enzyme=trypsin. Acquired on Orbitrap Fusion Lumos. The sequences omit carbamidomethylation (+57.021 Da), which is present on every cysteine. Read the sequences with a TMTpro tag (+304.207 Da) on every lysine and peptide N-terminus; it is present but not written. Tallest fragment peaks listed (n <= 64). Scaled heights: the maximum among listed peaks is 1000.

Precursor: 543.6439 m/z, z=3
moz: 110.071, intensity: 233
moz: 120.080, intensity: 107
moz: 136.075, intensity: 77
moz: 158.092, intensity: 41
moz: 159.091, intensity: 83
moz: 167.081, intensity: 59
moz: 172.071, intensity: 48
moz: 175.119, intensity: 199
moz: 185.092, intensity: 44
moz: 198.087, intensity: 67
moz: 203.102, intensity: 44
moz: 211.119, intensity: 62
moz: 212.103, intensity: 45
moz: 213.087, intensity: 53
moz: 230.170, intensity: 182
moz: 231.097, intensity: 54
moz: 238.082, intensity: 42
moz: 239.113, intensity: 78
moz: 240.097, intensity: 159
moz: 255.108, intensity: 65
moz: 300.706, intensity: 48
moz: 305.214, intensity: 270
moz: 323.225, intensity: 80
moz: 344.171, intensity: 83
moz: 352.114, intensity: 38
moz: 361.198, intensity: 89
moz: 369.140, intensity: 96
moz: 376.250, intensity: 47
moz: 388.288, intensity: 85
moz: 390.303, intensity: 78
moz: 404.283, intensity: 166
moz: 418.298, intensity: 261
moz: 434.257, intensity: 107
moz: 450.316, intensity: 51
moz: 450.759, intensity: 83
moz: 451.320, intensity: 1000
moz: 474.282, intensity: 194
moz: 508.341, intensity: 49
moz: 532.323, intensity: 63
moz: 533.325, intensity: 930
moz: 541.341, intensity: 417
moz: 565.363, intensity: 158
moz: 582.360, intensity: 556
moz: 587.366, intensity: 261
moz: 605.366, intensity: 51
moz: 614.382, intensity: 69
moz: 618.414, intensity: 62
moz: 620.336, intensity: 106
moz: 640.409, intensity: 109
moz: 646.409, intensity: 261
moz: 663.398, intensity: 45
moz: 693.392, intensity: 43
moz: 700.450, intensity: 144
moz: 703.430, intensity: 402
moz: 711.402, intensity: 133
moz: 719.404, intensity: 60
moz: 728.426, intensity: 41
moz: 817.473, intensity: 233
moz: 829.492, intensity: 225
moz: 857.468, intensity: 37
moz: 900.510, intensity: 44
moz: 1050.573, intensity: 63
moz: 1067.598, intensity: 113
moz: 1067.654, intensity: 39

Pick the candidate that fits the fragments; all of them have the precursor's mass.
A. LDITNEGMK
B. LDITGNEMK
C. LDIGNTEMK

C, that is, LDIGNTEMK. In terms of matched b and y ions, the counts are 5 for A, 6 for B and 8 for C.

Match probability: 99%
Identified fragments: y1 (451.320), y2 (582.360), y3 (711.402), b1 (418.298), b2 (533.325), b3 (646.409), b4 (703.430), b5 (817.473), y3-18 (693.392), b6-18 (900.510), a1 (390.303), a3 (618.414), int GN (172.071), int TE-28 (203.102), int TE-18 (213.087), int TE (231.097), tag ion (305.214)